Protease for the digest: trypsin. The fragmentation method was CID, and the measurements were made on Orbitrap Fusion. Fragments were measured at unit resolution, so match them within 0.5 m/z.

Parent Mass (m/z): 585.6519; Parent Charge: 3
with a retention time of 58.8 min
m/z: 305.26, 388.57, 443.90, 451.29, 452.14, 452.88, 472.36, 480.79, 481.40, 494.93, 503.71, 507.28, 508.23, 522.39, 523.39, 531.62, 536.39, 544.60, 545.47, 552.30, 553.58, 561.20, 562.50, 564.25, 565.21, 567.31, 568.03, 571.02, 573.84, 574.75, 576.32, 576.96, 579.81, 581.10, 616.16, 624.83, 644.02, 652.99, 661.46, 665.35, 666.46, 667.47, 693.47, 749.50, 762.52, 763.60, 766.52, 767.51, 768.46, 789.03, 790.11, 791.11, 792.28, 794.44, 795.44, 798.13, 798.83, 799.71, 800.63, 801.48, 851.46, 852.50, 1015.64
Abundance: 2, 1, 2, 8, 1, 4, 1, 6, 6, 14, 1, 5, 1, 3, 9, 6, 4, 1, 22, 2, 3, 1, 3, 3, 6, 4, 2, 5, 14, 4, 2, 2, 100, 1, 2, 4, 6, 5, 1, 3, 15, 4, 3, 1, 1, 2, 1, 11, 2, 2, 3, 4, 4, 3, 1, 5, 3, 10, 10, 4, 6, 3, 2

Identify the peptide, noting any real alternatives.
(tmtpro)-SDSVTGHTSQK(tmtpro) (high, 99%)

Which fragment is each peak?
451.29 y1, 452.14 y1 M+1, 452.88 y5^2, 481.40 y6^2, 494.93 b7^2, 507.28 b2, 508.23 b2 M+1, 545.47 b8^2, 624.83 y9^2, 652.99 b10^2, 666.46 y3, 667.47 y3 M+1, 693.47 b4, 767.51 y4, 768.46 y4 M+1, 794.44 b5, 795.44 b5 M+1, 851.46 b6, 852.50 b6 M+1

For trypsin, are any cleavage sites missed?
It has none.

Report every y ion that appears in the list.
y1, y3, y4, y5, y6 and y9.

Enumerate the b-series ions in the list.
b2, b4, b5, b6, b7, b8 and b10.